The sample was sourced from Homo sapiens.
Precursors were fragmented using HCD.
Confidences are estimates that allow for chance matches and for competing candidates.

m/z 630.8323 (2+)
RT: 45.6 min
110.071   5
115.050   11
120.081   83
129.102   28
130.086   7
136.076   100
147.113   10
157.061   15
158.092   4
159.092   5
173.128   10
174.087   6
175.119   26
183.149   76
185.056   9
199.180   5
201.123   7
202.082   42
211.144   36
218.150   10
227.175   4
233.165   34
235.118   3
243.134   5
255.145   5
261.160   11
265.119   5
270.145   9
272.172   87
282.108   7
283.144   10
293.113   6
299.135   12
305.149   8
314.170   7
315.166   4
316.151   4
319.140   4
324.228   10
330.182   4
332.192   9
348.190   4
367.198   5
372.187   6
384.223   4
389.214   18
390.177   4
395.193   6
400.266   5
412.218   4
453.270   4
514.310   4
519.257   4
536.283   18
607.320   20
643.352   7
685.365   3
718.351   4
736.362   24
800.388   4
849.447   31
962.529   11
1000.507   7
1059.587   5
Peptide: SNPLLEAFGNAK, very strong
Molecular formula: C56H89N15O18 | Error: -0.8 ppm | Explained intensity: 44% | Observed mass: 1259.650 Da | Order not fixed by the main ion series: S1-N2
Ions assigned:
imm. F: 120.081
b(2): 202.082
y(8): 849.447
y(1)-H2O: 129.102
y(7): 736.362
y(6): 607.320
y(4): 389.214
y(5): 536.283
b(3): 299.135
y(9): 962.529
internal PLL: 324.228
y(2): 218.150
y(1): 147.113
y(3): 332.192
b(2)-NH3: 185.056
b(3)-NH3: 282.108
y(2)-NH3: 201.123
internal LEA: 314.170
y(1)-NH3: 130.086
a(2): 174.087
y(4)-NH3: 372.187
b(4)-NH3: 395.193
y(10): 1059.587
internal PLLE: 453.270
internal FGN: 319.140
y(5)-NH3: 519.257
y(7)-H2O: 718.351
y(3)-NH3: 315.166
a(4): 384.223
internal AFGN: 390.177
b(4): 412.218